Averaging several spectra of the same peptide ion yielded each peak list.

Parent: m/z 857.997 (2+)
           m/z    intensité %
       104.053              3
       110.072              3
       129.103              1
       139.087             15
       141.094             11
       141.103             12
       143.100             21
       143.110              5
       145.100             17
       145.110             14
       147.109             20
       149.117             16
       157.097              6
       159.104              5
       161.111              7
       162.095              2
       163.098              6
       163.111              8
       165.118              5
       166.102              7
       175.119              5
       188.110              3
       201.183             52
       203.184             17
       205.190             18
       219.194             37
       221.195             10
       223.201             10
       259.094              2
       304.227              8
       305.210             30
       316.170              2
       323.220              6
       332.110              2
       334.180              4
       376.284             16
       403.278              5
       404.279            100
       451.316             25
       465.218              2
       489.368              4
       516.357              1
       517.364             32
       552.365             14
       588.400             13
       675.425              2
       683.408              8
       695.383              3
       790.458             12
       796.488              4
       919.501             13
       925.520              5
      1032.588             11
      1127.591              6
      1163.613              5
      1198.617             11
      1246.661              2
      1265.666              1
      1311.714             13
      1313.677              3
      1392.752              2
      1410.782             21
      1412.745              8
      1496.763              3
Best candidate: (+304.21)-VIASDELMTK(+304.21) (confident)
PTMs: an iTRAQ 8-plex tag on the N-terminus and an iTRAQ 8-plex tag on K10; Elemental formula: C61[13C]14H131N17[15N]2O23S; Monoisotopic mass: 1713.9796 Da; Intensity explained: 45%; Protein match: Putative acid--amine ligase YgiC (ygiC, P0ADT5); Order not shown by the fragments: none
Identified fragments:
m/z 404.279: b1
m/z 517.364: b2
m/z 305.210: cleaved tag
m/z 451.316: y1
m/z 376.284: a1
m/z 552.365: y2
m/z 919.501: b6
m/z 1311.714: y9
m/z 588.400: b3
m/z 790.458: b5
m/z 1032.588: b7
m/z 1198.617: y8
m/z 683.408: y3
m/z 1127.591: y7
m/z 925.520: y5
m/z 1163.613: b8
m/z 489.368: a2
m/z 796.488: y4
m/z 104.053: immonium M
m/z 675.425: b4
m/z 1246.661: b9-H2O
m/z 332.110: internal-SDE

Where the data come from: Organism of origin: Escherichia coli. Fragmentation | HCD.